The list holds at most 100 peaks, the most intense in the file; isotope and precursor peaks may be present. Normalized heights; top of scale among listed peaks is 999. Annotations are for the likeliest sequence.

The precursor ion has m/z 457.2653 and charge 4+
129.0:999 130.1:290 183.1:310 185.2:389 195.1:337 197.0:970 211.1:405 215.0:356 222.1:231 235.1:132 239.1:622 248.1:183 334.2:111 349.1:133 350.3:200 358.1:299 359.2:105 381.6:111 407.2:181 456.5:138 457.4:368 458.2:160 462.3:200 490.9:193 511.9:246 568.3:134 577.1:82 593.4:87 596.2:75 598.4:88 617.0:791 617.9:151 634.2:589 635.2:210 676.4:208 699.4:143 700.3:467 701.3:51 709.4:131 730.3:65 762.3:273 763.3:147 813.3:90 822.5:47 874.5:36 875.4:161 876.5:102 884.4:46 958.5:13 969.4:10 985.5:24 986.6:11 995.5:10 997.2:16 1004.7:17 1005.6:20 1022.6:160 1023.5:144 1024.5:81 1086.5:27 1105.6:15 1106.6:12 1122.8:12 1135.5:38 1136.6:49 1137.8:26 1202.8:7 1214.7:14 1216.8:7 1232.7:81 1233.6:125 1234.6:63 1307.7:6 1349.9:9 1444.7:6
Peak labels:
* 129.0 = y(1)-18
* 215.0 = a(2)
* 248.1 = y(2)
* 349.1 = y(3)
* 381.6 = y(7)^2+
* 462.3 = y(4)
* 511.9 = y(9)^2+
* 568.3 = y(10)^2+
* 577.1 = y(5)
* 617.0 = y(11)^2+
* 634.2 = y(6)
* 635.2 = y(6) M+1
* 676.4 = y(12)-18^2+
* 730.3 = b(13)-18^2+
* 762.3 = y(7)
* 763.3 = y(7) M+1
* 875.4 = y(8)
* 876.5 = y(8) M+1
* 1022.6 = y(9)
* 1135.5 = y(10)
* 1232.7 = y(11)
Hits:
  EIITHPLFIKGDITTK - 99%
Modifications: none; Theoretical neutral mass: 1825.0349 Da; Explained intensity: 41%; Cleavages seen: 10 of 15; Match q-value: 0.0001; Source protein: Propionyl-CoA carboxylase alpha chain, mitochondrial (pcca.L, A0A1L8HH71); Organism: Xenopus laevis

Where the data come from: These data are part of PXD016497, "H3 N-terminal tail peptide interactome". Sample from Xenopus laevis. Recorded for this sample: material: egg extract; extract: biotinylated H3.3 N-terminal tail peptide pull-down, streptavidin beads. The sample was digested using trypsin. How were the spectra acquired? On Orbitrap Fusion, using HCD. Fragments were measured at unit resolution, so match them within 0.5 m/z.